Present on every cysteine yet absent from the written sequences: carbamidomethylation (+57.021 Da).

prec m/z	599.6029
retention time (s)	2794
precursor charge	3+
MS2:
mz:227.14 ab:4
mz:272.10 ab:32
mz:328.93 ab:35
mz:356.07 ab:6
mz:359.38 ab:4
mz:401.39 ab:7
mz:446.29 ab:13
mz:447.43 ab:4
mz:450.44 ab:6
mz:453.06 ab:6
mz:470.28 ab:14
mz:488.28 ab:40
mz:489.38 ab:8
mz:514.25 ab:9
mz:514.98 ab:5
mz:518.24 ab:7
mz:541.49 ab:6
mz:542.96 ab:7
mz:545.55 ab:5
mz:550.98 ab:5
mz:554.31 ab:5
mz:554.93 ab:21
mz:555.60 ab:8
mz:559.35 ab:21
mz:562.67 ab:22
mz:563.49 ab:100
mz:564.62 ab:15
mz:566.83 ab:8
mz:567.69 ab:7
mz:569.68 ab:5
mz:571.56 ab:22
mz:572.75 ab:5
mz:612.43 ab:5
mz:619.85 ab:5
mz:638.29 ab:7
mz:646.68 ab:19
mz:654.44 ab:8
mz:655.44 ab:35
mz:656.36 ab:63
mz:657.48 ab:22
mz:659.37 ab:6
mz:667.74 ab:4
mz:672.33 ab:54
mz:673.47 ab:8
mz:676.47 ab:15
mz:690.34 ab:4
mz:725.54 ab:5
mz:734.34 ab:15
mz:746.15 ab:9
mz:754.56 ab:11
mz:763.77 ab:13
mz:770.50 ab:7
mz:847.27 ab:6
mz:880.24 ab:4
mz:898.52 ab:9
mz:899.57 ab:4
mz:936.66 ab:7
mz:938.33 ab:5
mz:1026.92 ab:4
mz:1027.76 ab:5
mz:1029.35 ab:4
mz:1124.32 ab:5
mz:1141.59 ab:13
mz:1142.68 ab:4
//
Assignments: 401.39 = y3 +EPR, 488.28 = y4 +S, 559.35 = y5 +A, 656.36 = y6 +P, 328.93 = y6 2+, 770.50 = y7 +N, 514.98 = y9 2+ +EE, 563.49 = y10 2+ +P, 676.47 = y12 2+ +PE, 446.29 = b4, 672.33 = b6 +PE, 898.52 = b8 +PE, 514.25 = b9 2+ +E, 1141.59 = b10 +N, 571.56 = b10 2+, 619.85 = b11 2+ +P, 655.44 = b12 2+ +A, 763.77 = b14 2+ +SE, 470.28 = y4-H2O, 638.29 = y6-H2O, 227.14 = b2-NH3, 754.56 = b14-H2O 2+, 272.10 = y2 or b5 2+, 447.43 = b4 isotope, 489.38 = y4 isotope, 657.48 = y6 isotope, 673.47 = b6 isotope, 1142.68 = b10 isotope
Top candidate: DKDSPEPEENPASEPR
Confidence: very strong
Chemical formula: C73H113N21O32; Calculated monoisotopic mass: 1795.7861 Da; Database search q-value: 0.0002; Source protein: Hepatic and glial cell adhesion molecule (HEPACAM, A4FUY1); Location: 317-332; Neutral mass: 1795.787 Da

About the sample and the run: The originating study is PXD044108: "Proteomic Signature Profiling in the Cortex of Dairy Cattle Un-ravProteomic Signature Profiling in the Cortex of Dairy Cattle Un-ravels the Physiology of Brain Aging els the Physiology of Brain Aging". The sample was prepared from Bos taurus. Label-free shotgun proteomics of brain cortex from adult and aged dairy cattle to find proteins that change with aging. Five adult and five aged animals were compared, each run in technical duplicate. Conditions of this sample: material: brain cortex; health: healthy; treatment: adult (7-12 years). Cleaved with trypsin. Instrument used: LTQ Orbitrap. Fragmentation used: CID. Low-resolution MS/MS; allow 0.5 m/z on fragment masses.